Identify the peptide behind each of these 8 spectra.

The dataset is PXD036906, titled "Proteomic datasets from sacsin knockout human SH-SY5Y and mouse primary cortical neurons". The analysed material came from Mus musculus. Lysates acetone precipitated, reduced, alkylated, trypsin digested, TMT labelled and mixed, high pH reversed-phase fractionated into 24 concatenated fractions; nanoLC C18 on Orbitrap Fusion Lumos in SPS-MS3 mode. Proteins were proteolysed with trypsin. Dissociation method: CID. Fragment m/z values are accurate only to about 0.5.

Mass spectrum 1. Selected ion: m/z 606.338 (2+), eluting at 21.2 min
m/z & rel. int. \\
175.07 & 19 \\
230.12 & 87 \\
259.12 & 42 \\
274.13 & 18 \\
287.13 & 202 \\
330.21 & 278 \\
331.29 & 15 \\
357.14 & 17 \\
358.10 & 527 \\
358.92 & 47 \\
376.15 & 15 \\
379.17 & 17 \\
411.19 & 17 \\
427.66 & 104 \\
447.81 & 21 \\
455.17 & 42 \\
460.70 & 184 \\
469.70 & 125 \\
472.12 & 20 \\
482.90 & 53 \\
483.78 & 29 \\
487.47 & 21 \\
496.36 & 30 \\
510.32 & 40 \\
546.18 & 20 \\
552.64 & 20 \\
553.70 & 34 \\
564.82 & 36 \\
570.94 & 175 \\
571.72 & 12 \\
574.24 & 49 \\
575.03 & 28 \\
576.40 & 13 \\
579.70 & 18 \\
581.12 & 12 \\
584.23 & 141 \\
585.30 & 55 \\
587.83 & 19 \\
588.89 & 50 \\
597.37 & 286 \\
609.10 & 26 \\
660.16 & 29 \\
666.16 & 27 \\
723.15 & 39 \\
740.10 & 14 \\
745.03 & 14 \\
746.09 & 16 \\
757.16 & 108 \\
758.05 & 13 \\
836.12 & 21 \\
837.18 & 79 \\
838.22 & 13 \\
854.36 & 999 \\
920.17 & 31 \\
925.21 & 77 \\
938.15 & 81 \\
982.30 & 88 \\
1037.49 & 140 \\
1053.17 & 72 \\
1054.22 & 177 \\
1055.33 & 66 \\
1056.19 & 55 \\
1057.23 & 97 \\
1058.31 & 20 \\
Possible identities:
  (+229.16)-GAPPGGGNTVR, probability 99%
Formula: C48[13C]4H87N16[15N]O16
Theoretical neutral mass: 1210.6621 Da
Protein: Growth/differentiation factor 10 (Gdf10, P97737)
Position in protein: 86-96
Organism: Mus musculus
Precursor neutral mass: 1210.661 Da
Annotation:
* 854.36 = y9
* 358.10 = b2
* 597.37 = precursor-H2O 2+
* 330.21 = a2
* 287.13 = b1
* 1037.49 = b10
* 757.16 = y8
* 427.66 = y9 2+
* 938.15 = b9
* 925.21 = y10
* 358.92 = b2 iso1
* 455.17 = b3
* 259.12 = a1
* 723.15 = b7
* 920.17 = b9-H2O
* 660.16 = y7
* 666.16 = b6
* 609.10 = b5
* 758.05 = y8 iso1

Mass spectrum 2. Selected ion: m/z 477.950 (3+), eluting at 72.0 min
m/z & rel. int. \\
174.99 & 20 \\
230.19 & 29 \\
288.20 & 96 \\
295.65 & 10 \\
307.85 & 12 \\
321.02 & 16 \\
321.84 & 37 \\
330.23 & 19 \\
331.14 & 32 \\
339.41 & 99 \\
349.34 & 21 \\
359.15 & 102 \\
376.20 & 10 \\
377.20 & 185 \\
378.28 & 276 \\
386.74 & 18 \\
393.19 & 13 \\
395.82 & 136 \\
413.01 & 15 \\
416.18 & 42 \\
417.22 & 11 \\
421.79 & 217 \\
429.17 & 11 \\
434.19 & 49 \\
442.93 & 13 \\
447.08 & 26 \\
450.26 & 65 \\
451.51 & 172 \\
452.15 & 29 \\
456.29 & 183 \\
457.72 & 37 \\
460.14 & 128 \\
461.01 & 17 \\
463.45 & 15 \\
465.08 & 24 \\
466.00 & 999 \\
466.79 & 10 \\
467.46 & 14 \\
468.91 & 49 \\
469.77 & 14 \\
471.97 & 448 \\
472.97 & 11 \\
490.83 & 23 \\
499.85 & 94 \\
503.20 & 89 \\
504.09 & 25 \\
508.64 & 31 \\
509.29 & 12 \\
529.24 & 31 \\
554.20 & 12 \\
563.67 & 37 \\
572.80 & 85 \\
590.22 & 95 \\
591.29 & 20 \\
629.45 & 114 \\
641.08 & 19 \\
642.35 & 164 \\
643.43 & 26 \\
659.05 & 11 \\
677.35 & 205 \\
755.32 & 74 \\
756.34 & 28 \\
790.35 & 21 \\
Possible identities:
  (+229.16)-IDAILSSSQIR, probability 99%
Formula: C59[13C]4H111N16[15N]O20
Theoretical neutral mass: 1430.8296 Da
Protein: Spermatogenesis-defective protein 39 homolog (Vipas39, Q8BGQ1)
Position in protein: 478-488
Organism: Mus musculus
Precursor neutral mass: 1430.828 Da
Annotation:
* 471.97 = precursor-H2O 3+
* 378.28 = b5 2+
* 421.79 = b6 2+
* 677.35 = y6
* 456.29 = b7-H2O 2+
* 642.35 = b4
* 395.82 = y7 2+
* 629.45 = b10 2+
* 339.41 = y6 2+
* 288.20 = y2
* 590.22 = y5
* 499.85 = b8-H2O 2+
* 503.20 = y4
* 572.80 = b9 2+
* 755.32 = b5
* 416.18 = y3
* 508.64 = b8 2+
* 529.24 = b3
* 452.15 = y8 2+
* 756.34 = b5 iso1
* 643.43 = b4 iso1
* 504.09 = y4 iso1
* 790.35 = y7
* 174.99 = y1
* 591.29 = y5 iso1
* 417.22 = y3 iso1

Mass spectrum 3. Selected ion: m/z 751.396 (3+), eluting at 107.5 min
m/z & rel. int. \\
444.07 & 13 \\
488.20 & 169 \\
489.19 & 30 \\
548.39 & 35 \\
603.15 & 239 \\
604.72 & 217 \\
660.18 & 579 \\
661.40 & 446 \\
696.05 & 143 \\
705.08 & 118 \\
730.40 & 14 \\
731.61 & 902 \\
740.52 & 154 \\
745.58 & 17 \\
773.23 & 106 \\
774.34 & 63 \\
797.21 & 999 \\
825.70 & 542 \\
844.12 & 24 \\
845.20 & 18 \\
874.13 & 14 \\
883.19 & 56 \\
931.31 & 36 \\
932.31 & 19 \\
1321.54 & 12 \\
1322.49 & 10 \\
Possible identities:
  (+229.16)-YQQGFELLLSALGDPSER, probability 90%
Formula: C98[13C]4H159N24[15N]O32
Theoretical neutral mass: 2251.1688 Da
Protein: RAB11-binding protein RELCH (Relch, Q148V7)
Position in protein: 677-694
Organism: Mus musculus
Precursor neutral mass: 2251.166 Da
Annotation:
* 797.21 = b12 2+
* 731.61 = b11-H2O 2+
* 660.18 = y6
* 825.70 = b13 2+
* 603.15 = y5
* 604.72 = b8 2+
* 488.20 = y4
* 740.52 = b11 2+
* 696.05 = b10-H2O 2+
* 705.08 = b10 2+
* 773.23 = y7
* 774.34 = y7 iso1
* 883.19 = b14 2+
* 931.31 = y9
* 548.39 = b7 2+
* 489.19 = y4 iso1
* 844.12 = y8
* 932.31 = y9 iso1
* 1321.54 = b9
* 1322.49 = b9 iso1

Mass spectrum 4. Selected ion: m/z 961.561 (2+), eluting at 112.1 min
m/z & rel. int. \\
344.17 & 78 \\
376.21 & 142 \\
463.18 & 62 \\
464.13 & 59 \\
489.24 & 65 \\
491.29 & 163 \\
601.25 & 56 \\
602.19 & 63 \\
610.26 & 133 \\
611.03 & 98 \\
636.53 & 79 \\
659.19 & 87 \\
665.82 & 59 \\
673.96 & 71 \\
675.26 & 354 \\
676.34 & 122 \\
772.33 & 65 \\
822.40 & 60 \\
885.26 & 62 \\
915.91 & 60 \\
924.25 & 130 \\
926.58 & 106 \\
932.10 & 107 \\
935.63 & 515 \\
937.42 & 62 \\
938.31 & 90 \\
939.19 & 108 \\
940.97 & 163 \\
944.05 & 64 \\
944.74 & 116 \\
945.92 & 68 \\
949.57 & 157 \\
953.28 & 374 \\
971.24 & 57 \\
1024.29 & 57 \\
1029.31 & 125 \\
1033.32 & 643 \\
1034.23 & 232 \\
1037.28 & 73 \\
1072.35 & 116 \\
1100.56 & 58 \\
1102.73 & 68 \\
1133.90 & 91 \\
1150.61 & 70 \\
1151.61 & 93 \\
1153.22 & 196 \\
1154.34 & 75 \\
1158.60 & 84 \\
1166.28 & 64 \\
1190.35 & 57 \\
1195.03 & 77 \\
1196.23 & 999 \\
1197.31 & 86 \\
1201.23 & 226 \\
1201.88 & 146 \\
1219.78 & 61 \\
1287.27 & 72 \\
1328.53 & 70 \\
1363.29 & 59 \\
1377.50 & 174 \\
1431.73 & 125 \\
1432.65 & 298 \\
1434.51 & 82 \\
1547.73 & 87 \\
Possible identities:
  (+229.16)-NFPALLNTGEFLK(+229.16), probability 90%
Formula: C85[13C]8H146N18[15N]2O23
Theoretical neutral mass: 1921.1079 Da
Protein: Kelch-like protein 9 (Klhl9, Q6ZPT1)
Position in protein: 180-192
Organism: Mus musculus
Precursor neutral mass: 1921.107 Da
Annotation:
* 491.29 = b2
* 376.21 = y1
* 1431.73 = y11
* 659.19 = b4
* 636.53 = y3
* 344.17 = b1
* 1150.61 = y8
* 772.33 = b5
* 489.24 = y2
* 463.18 = a2
* 822.40 = y5
* 1100.56 = b8

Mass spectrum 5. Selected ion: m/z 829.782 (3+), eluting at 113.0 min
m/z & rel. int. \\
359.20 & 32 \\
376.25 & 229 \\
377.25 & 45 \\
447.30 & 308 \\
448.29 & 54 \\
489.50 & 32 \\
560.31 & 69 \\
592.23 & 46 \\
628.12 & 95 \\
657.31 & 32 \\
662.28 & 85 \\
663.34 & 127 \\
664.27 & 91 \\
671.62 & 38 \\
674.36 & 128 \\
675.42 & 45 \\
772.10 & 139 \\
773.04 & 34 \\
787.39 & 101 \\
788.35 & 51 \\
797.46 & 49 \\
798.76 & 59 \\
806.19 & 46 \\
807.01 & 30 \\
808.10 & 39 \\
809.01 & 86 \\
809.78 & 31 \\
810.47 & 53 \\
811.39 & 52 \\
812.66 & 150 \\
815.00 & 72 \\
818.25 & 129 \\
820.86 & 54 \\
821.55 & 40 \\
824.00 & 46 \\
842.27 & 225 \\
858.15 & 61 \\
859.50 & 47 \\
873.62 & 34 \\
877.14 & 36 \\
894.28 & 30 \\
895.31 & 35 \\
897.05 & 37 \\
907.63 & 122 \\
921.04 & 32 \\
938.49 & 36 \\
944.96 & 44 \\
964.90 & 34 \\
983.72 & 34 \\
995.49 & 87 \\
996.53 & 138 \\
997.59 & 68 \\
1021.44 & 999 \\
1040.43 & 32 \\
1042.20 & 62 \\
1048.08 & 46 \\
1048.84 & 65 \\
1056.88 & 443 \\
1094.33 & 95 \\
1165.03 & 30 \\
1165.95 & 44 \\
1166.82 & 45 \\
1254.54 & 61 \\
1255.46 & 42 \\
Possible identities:
  (+229.16)-IC(+57.02)DYLFNVSNSSALNLAK(+229.16), probability 90%
Formula: C105[13C]8H181N25[15N]2O33S
Theoretical neutral mass: 2486.3245 Da
Protein: Double-stranded RNA-specific adenosine deaminase (Adar, Q99MU3)
Position in protein: 256-273
Organism: Mus musculus
Precursor neutral mass: 2486.324 Da
Annotation:
* 1021.44 = b16 2+
* 1056.88 = b17 2+
* 447.30 = y2
* 376.25 = y1
* 842.27 = b13-H2O 2+ or b13-NH3 2+
* 772.10 = b11 2+
* 674.36 = y4
* 907.63 = b14 2+
* 787.39 = y5
* 662.28 = b9-H2O 2+
* 560.31 = y3
* 1254.54 = b8
* 448.29 = y2 iso1
* 788.35 = y5 iso1
* 797.46 = y13 2+
* 675.42 = y4 iso1
* 377.25 = y1 iso1
* 1255.46 = b8 iso1
* 359.20 = y1-NH3
* 894.28 = b5

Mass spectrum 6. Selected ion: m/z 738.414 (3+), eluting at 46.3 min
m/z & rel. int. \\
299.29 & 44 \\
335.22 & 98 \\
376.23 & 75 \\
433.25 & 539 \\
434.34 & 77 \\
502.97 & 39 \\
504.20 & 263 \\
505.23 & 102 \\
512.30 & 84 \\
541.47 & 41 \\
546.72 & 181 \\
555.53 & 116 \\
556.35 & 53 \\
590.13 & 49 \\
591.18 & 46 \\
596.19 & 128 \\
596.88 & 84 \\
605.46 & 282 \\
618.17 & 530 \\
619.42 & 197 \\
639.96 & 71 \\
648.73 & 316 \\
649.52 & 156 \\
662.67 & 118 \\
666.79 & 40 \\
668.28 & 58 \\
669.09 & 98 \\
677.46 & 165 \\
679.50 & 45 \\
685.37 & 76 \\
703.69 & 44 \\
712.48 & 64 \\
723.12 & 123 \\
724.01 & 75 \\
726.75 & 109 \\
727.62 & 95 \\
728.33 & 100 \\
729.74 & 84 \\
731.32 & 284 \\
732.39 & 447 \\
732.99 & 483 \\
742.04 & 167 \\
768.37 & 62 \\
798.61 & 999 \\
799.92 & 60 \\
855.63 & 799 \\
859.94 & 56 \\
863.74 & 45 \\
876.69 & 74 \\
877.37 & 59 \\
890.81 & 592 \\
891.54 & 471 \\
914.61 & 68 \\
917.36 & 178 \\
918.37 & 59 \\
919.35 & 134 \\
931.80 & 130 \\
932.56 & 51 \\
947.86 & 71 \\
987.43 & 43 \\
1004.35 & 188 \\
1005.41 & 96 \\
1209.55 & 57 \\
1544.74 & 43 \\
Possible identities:
  (+229.16)-RPADVSPASVSGELNAGK(+229.16), probability 99%
Formula: C89[13C]8H163N25[15N]2O31
Theoretical neutral mass: 2212.2217 Da
Protein: Ubiquitin carboxyl-terminal hydrolase 8 (Usp8, Q80U87)
Position in protein: 575-592
Organism: Mus musculus
Precursor neutral mass: 2212.220 Da
Annotation:
* 798.61 = b14 2+
* 855.63 = b15 2+
* 890.81 = b16 2+
* 433.25 = y2
* 618.17 = y4
* 732.39 = precursor-H2O 3+
* 648.73 = b11 2+
* 731.32 = y5
* 605.46 = b10 2+
* 504.20 = y3
* 1004.35 = y8
* 546.72 = b9-H2O 2+
* 917.36 = y7
* 742.04 = b13 2+
* 677.46 = b12 2+
* 919.35 = b17 2+
* 596.19 = y10 2+ or b10-H2O 2+
* 723.12 = y13 2+
* 555.53 = b9 2+
* 505.23 = y3 iso1
* 335.22 = b4 2+
* 669.09 = b4
* 512.30 = b8 2+
* 434.34 = y2 iso1
* 376.23 = y1
* 639.96 = b11-H2O 2+
* 914.61 = y17 2+
* 768.37 = b5
* 918.37 = y7 iso1
* 668.28 = b12-H2O 2+
* 1209.55 = b10
* 1544.74 = y14
* 987.43 = y8-NH3

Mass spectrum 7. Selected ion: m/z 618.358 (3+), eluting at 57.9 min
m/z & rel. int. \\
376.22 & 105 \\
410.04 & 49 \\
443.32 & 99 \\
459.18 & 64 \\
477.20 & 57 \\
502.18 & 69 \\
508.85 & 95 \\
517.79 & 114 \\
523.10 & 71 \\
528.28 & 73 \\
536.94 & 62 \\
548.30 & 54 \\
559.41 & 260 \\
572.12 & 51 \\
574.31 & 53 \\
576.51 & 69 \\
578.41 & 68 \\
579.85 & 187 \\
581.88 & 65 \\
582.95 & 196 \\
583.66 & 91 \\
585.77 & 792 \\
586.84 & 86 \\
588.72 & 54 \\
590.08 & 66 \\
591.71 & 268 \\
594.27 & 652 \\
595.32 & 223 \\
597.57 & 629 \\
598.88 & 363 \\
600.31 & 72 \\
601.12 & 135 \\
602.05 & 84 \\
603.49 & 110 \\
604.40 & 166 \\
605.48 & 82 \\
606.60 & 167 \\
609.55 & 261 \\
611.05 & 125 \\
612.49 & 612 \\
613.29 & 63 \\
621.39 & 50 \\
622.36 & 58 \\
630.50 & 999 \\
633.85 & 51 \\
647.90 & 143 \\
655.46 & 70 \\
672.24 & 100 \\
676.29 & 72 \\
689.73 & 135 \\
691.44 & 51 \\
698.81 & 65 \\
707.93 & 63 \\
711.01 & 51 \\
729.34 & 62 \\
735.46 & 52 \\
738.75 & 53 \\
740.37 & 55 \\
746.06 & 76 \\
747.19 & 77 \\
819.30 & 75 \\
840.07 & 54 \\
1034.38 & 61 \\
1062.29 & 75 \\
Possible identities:
  (+229.16)-GHVAPQNTFLGTIIR, probability 99%
Formula: C81[13C]4H138N23[15N]O22
Theoretical neutral mass: 1852.0522 Da
Protein: Voltage-gated inwardly rectifying potassium channel KCNH7 (Kcnh7, Q9ER47)
Position in protein: 6-20
Organism: Mus musculus
Precursor neutral mass: 1852.052 Da
Annotation:
* 630.50 = y11 2+
* 594.27 = b4
* 612.49 = precursor-H2O 3+
* 591.71 = b9 2+
* 559.41 = y5
* 595.32 = b4 iso1
* 647.90 = b10 2+
* 517.79 = y9 2+ or b8 2+
* 672.24 = y6
* 508.85 = b8-H2O 2+ or y9-H2O 2+
* 676.29 = b11 2+
* 502.18 = y4
* 581.88 = y10 2+
* 840.07 = b14 2+
* 691.44 = b5

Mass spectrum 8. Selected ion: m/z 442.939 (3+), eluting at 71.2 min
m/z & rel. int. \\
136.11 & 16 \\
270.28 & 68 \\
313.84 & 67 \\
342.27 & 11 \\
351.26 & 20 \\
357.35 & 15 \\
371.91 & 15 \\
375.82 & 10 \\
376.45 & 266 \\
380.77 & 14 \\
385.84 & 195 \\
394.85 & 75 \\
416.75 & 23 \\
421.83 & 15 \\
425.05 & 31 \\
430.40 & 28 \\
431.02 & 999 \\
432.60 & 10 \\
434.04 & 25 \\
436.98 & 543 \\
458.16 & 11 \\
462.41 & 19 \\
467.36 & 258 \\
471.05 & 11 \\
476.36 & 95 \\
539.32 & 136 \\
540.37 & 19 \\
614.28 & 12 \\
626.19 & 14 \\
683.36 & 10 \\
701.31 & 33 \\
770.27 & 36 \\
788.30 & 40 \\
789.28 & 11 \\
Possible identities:
  (+229.16)-LLTGSSYK(+229.16), probability 99%
Formula: C55[13C]8H105N11[15N]2O17
Theoretical neutral mass: 1325.7960 Da
Protein: CB1 cannabinoid receptor-interacting protein 1 (Cnrip1, Q5M8N0)
Position in protein: 40-47
Organism: Mus musculus
Precursor neutral mass: 1325.795 Da
Annotation:
* 436.98 = precursor-H2O 3+
* 376.45 = y1 or y5-H2O 2+
* 467.36 = b7-H2O 2+
* 385.84 = y5 2+ or b6-H2O 2+
* 539.32 = y2
* 476.36 = b7 2+
* 394.85 = b6 2+
* 270.28 = y2 2+
* 313.84 = y3 2+
* 788.30 = b6
* 770.27 = y5
* 701.31 = b5
* 351.26 = b5 2+
* 540.37 = y2 iso1
* 789.28 = b6 iso1